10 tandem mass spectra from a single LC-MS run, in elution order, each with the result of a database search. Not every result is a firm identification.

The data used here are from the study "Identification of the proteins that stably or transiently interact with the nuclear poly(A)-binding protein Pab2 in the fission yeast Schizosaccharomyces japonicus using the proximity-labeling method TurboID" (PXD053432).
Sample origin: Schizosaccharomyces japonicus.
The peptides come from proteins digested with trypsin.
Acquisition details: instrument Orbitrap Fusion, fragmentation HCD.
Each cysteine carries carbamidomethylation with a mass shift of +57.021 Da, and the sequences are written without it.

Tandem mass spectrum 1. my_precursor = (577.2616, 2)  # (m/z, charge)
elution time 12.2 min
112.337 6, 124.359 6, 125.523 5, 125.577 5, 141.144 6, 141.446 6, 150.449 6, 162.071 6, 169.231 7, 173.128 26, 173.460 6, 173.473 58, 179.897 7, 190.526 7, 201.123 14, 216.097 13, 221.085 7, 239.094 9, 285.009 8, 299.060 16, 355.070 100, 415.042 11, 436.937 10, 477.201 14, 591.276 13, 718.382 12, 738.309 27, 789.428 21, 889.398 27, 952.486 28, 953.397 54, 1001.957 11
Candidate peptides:
1. SISQM[Oxidation]SEAER: highly likely
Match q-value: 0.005; Taxon: Schizosaccharomyces japonicus
Peaks accounted for: 591.276 [y5] | 738.309 [y6] | 953.397 [y8] | 477.201 [y8(2+)] | 201.123 [b2] | 889.398 [y8-64] | 173.128 [a2]

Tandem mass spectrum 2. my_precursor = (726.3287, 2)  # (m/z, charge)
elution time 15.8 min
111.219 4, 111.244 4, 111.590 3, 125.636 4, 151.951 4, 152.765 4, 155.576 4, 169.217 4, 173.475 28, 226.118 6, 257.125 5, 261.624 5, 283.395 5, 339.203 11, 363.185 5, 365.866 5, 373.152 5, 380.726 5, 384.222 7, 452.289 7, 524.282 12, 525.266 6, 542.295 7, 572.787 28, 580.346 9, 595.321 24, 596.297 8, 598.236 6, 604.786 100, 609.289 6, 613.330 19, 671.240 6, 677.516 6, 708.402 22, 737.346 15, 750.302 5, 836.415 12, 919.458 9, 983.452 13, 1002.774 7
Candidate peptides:
1. ENPQM[Oxidation]VQM[Oxidation]VESK: almost certain
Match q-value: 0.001; Taxon: Schizosaccharomyces japonicus
Peaks accounted for: 363.185 [y3] | 609.289 [y5] | 737.346 [y6] | 836.415 [y7] | 983.452 [y8] | 604.786 [y10(2+)] | 919.458 [y8-64] | 572.787 [y10-64(2+)] | 373.152 [int. PQM[Oxidation]]

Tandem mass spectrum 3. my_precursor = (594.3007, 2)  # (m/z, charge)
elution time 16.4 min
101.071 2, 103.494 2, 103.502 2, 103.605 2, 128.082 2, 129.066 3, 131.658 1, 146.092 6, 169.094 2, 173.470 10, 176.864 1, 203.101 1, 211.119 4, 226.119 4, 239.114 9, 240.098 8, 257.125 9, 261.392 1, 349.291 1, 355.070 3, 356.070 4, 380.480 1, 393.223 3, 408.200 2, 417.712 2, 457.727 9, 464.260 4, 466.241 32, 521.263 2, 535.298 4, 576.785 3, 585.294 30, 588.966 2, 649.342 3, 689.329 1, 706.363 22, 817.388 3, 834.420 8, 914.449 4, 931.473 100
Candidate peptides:
1. QQPQGNAAAFR: almost certain
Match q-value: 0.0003; Taxon: Schizosaccharomyces japonicus
Peaks accounted for: 393.223 [y3] | 464.260 [y4] | 535.298 [y5] | 649.342 [y6] | 706.363 [y7] | 834.420 [y8] | 417.712 [y8(2+)] | 931.473 [y9] | 466.241 [y9(2+)] | 257.125 [b2] | 689.329 [y7-17] | 817.388 [y8-17] | 914.449 [y9-17] | 457.727 [y9-17(2+)] | 239.114 [b2-18] | 240.098 [b2-17] | 101.071 [a1] | 585.294 [prec-18(2+)] | 226.119 [int. QP]

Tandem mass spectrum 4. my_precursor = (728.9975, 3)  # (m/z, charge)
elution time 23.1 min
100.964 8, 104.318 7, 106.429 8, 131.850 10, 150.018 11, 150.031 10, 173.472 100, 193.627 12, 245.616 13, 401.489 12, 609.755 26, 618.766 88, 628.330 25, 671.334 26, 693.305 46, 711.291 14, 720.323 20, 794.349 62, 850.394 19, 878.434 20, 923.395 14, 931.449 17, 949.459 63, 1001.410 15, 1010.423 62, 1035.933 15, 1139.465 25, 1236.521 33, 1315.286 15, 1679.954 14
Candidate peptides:
1. GKDVEVSYAPESETGDSAESK: highly likely
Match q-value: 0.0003; Taxon: Schizosaccharomyces japonicus
Peaks accounted for: 693.305 [y7] | 794.349 [y8] | 923.395 [y9] | 1010.423 [y10] | 1139.465 [y11] | 1236.521 [y12] | 618.766 [y12(2+)] | 628.330 [b6] | 878.434 [b8] | 949.459 [b9] | 609.755 [y12-18(2+)] | 931.449 [b9-18]

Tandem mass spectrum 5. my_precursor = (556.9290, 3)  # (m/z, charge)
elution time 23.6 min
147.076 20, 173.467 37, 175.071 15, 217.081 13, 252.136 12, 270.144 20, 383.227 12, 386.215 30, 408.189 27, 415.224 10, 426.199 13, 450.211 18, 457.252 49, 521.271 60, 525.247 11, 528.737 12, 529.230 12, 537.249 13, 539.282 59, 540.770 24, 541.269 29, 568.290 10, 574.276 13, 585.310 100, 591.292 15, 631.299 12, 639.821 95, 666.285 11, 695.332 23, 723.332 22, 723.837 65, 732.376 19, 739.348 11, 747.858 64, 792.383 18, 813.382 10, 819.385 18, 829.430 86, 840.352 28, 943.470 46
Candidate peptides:
1. SSSEPTHNPFQAPNR: almost certain
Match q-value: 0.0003; Taxon: Schizosaccharomyces japonicus
Peaks accounted for: 386.215 [y3] | 457.252 [y4] | 585.310 [y5] | 732.376 [y6] | 829.430 [y7] | 415.224 [y7(2+)] | 943.470 [y8] | 540.770 [y9(2+)] | 591.292 [y10(2+)] | 639.821 [y11(2+)] | 747.858 [y13(2+)] | 175.071 [b2] | 840.352 [b8] | 568.290 [y5-17] | 695.332 [y12-18(2+)] | 739.348 [y13-17(2+)] | 147.076 [a2] | 217.081 [int. SE] | 450.211 [int. PTHN] | 541.269 [y9(2+) isotope]

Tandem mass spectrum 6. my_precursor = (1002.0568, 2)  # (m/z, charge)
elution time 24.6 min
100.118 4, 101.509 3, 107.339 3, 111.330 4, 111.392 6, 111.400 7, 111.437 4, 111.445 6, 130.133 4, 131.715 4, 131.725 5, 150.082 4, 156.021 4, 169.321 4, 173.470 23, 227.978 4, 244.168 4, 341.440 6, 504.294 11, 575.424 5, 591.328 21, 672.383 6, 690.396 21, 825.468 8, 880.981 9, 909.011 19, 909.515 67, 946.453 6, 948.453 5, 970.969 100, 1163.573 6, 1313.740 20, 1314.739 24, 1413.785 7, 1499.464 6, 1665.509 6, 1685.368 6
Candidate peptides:
1. SVPAHVVPAKPVYGATANPK: about even
Peaks accounted for: 244.168 [y2] | 909.011 [y18(2+)] | 591.328 [b6] | 690.396 [b7] | 672.383 [b7-18] | 504.294 [int. PAHVV]

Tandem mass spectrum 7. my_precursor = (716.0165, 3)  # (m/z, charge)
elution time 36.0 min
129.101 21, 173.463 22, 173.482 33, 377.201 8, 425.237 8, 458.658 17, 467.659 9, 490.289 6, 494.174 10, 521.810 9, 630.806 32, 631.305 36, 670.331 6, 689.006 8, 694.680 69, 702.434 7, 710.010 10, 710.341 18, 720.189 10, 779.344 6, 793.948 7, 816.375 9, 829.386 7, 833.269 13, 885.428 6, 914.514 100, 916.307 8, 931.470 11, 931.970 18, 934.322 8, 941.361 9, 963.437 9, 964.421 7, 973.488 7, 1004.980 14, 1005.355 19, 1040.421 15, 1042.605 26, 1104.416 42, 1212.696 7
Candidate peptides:
1. HM[Oxidation]CDCITAVKPDLVITEK: almost certain
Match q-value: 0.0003; Taxon: Schizosaccharomyces japonicus
Peaks accounted for: 377.201 [y3] | 490.289 [y4] | 702.434 [y6] | 914.514 [y8] | 1042.605 [y9] | 521.810 [y9(2+)] | 1212.696 [y11] | 793.948 [y14(2+)] | 931.470 [y16(2+)] | 1004.980 [y17(2+)] | 670.331 [y17(3+)] | 720.189 [b5] | 833.269 [b6] | 934.322 [b7] | 467.659 [b7(2+)] | 1005.355 [b8] | 1104.416 [b9] | 779.344 [b13(2+)] | 885.428 [b15(2+)] | 129.101 [y1-18] | 916.307 [b7-18] | 458.658 [b7-18(2+)] | 941.361 [b8-64] | 494.174 [b8-18(2+)] | 1040.421 [b9-64] | 694.680 [prec-64(3+)] | 710.010 [prec-18(3+)] | 710.341 [prec-17(3+)] | 425.237 [int. PDLV] | 931.970 [y16(2+) isotope]

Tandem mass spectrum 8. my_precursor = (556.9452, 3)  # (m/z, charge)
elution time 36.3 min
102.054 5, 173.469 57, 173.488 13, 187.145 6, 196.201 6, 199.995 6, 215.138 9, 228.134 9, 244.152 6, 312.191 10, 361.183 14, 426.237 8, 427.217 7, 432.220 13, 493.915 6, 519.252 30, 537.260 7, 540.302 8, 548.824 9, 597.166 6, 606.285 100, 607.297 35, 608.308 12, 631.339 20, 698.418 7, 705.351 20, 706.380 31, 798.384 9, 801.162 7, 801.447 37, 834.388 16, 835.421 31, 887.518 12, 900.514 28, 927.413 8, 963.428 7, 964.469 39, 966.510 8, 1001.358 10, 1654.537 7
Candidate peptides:
1. LGHADLVEEVSSAGER: highly likely
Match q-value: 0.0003; Taxon: Schizosaccharomyces japonicus
Peaks accounted for: 361.183 [y3] | 432.220 [y4] | 519.252 [y5] | 606.285 [y6] | 705.351 [y7] | 834.388 [y8] | 963.428 [y9] | 706.380 [b7] | 835.421 [b8] | 964.469 [b9] | 102.054 [imm E]

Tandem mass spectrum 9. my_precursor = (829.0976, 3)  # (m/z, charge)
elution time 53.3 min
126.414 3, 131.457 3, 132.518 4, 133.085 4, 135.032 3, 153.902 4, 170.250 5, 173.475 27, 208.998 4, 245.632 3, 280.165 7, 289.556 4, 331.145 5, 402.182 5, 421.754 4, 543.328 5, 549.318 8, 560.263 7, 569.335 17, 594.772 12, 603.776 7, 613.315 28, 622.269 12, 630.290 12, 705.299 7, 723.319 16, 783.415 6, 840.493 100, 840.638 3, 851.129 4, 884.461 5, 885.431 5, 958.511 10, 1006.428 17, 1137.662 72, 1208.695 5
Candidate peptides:
1. MGAAAGYTPADLSAAPTVPSLSALPR: highly likely
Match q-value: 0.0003; Taxon: Schizosaccharomyces japonicus
Peaks accounted for: 543.328 [y5] | 840.493 [y8] | 1137.662 [y11] | 569.335 [y11(2+)] | 1208.695 [y12] | 331.145 [b4] | 402.182 [b5] | 622.269 [b7] | 723.319 [b8] | 1006.428 [b11] | 705.299 [b8-18]

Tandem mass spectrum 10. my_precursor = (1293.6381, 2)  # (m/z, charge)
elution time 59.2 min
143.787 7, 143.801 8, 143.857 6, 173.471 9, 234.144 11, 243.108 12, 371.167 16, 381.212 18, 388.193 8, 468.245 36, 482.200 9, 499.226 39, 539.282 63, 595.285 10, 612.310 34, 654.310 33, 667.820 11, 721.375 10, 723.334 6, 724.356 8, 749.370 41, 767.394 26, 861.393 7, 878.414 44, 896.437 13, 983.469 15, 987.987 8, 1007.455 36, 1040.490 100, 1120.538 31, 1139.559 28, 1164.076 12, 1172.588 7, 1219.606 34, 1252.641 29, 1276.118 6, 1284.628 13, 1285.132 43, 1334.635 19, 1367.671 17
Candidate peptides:
1. NQQQIHEELVDLVGSELDASFSK: almost certain
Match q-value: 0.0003; Taxon: Schizosaccharomyces japonicus
Peaks accounted for: 234.144 [y2] | 381.212 [y3] | 468.245 [y4] | 539.282 [y5] | 654.310 [y6] | 767.394 [y7] | 896.437 [y8] | 983.469 [y9] | 1040.490 [y10] | 1139.559 [y11] | 1252.641 [y12] | 1367.671 [y13] | 987.987 [y18(2+)] | 1172.588 [y21(2+)] | 243.108 [b2] | 371.167 [b3] | 499.226 [b4] | 612.310 [b5] | 749.370 [b6] | 878.414 [b7] | 1007.455 [b8] | 1120.538 [b9] | 1219.606 [b10] | 1334.635 [b11] | 667.820 [b11(2+)] | 724.356 [b12(2+)] | 1164.076 [y21-17(2+)] | 482.200 [b4-17] | 595.285 [b5-17] | 861.393 [b7-17] | 721.375 [a6] | 1284.628 [prec-18(2+)] | 1285.132 [prec-17(2+)]